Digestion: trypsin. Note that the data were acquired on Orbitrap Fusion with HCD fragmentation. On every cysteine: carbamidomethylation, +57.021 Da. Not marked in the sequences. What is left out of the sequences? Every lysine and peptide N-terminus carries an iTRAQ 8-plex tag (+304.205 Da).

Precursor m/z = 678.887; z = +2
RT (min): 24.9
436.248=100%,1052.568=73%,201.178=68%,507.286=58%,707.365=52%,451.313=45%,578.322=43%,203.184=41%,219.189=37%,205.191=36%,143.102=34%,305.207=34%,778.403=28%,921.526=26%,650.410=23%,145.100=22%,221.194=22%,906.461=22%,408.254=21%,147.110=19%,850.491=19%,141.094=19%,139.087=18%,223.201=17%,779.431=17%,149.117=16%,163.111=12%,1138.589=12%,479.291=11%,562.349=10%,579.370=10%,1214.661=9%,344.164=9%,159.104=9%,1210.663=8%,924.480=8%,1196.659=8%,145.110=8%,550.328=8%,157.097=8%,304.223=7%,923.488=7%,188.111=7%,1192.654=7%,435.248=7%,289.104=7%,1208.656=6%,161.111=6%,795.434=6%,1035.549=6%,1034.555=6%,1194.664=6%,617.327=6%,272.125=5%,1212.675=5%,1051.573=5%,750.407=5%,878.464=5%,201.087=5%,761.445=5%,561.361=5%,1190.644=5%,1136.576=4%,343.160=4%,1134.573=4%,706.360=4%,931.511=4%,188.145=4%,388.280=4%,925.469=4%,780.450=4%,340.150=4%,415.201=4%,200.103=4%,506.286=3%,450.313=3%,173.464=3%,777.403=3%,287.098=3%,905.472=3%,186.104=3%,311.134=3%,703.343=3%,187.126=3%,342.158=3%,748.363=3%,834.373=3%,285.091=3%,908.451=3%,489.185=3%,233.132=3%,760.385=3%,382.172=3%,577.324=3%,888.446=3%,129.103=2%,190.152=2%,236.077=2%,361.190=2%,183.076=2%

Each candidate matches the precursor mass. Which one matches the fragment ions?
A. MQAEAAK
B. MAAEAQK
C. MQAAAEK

Answer: B

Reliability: good, 95%
Assigned peaks:
- int(AAE), 272.125
- int(AAEA), 343.160
- a1, 408.254
- b1, 436.248
- y1, 451.313
- a2, 479.291
- b2, 507.286
- a3, 550.328
- y2-18, 561.361
- y2-17, 562.349
- b3, 578.322
- y2, 579.370
- y3, 650.410
- b4, 707.365
- a5, 750.407
- b5-18, 760.385
- y4-18, 761.445
- b5, 778.403
- y5, 850.491
- a6, 878.464
- b6-18, 888.446
- b6, 906.461
- y6, 921.526